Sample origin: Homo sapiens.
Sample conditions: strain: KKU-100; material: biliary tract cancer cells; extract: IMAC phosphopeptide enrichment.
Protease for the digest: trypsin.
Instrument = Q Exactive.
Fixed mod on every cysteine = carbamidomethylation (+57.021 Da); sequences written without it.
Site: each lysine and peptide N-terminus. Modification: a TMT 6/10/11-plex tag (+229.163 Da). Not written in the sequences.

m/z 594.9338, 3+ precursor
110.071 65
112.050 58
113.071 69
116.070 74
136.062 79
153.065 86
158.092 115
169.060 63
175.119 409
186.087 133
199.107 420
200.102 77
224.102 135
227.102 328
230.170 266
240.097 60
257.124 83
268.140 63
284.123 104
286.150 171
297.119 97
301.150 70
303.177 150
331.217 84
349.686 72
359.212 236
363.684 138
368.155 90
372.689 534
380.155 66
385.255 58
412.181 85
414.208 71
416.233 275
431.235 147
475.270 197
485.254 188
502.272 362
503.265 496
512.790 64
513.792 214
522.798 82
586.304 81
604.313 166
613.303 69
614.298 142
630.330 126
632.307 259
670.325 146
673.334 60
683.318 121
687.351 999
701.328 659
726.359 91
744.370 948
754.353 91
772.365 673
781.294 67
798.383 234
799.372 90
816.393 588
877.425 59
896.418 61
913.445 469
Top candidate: EGSES(ph)APEGQAQQR
Estimated probability: 98%
Close rivals: n/a
Mods: phosphorylation on S5
Calculated monoisotopic mass: 1781.7784 Da
Error: +0.6 ppm
Explained intensity: 71%
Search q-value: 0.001
Source protein: Y-box-binding protein 1 (YBX1, P67809)
Location: 172-185
Order taken from the database: S5-A6
Matched peaks:
110.071 65 ?
112.050 58 ?
113.071 69 ?
116.070 74 ?
136.062 79 ?
153.065 86 ?
158.092 115 y1-NH3
169.060 63 ?
175.119 409 y1
186.087 133 internal GQ
199.107 420 internal PE-CO
200.102 77 internal QA
224.102 135 ?
227.102 328 internal PE
230.170 266 intact tag
240.097 60 ?
257.124 83 internal QQ
268.140 63 ?
284.123 104 internal PEG
286.150 171 y2-NH3
297.119 97 ?
301.150 70 ?
303.177 150 y2
331.217 84 a1
349.686 72 ?
359.212 236 b1
363.684 138 ?
368.155 90 ?
372.689 534 ?
380.155 66 ?
385.255 58 ?
412.181 85 internal PEGQ
414.208 71 y3-NH3
416.233 275 b2
431.235 147 y3
475.270 197 a3
485.254 188 b3-H2O
502.272 362 y4
503.265 496 b3
512.790 64 ?
513.792 214 ?
522.798 82 ?
586.304 81 ?
604.313 166 a4
613.303 69 y5-NH3
614.298 142 b4-H2O
630.330 126 y5
632.307 259 b4
670.325 146 y6-NH3
673.334 60 ?
683.318 121 ?
687.351 999 y6
701.328 659 b5-H3PO4
726.359 91 ?
744.370 948 ?
754.353 91 ?
772.365 673 b6-H3PO4
781.294 67 b5-H2O
798.383 234 y7-H2O
799.372 90 y7-NH3
816.393 588 y7
877.425 59 ?
896.418 61 y8-NH3
913.445 469 y8